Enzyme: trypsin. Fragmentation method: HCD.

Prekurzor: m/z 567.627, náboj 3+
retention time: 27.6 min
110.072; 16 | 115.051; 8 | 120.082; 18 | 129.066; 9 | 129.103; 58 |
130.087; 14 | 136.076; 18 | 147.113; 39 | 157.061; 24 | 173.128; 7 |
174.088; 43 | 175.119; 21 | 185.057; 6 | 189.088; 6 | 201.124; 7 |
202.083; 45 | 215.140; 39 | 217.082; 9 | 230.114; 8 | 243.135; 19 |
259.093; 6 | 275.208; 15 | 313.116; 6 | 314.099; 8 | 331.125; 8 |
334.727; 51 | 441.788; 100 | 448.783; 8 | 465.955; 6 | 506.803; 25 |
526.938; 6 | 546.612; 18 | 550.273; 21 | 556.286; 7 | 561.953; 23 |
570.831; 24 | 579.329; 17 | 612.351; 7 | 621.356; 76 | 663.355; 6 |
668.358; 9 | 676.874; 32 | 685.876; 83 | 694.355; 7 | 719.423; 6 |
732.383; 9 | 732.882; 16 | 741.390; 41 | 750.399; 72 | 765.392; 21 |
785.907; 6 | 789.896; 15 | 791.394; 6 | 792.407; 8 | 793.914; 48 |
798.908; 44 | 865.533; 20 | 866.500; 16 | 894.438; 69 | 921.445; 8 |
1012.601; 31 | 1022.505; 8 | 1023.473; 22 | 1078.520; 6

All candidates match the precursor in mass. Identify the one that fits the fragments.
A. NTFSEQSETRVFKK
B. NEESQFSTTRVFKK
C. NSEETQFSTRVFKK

C (NSEETQFSTRVFKK). Count of matched b and y ions: 3 for A, 4 for B and 12 for C.

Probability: 0.99
Peak labels: 685.876: y11++, 621.356: y10++, 750.399: y12++, 129.103: y1-H2O, 793.914: y13++, 202.083: b2, 174.088: a2, 741.390: y12-H2O++, 147.113: y1, 676.874: y11-H2O++, 1012.601: y8, 506.803: y8++, 570.831: y9++, 561.953: precursor-NH3+++, 865.533: y7, 120.082: F immonium, 275.208: y2, 130.087: y1-NH3, 217.082: int SE, 314.099: b3-NH3, 331.125: b3, 230.114: int TQ, 612.351: y10-H2O++, 189.088: int ST, 185.057: b2-NH3, 259.093: int EE, 313.116: b3-H2O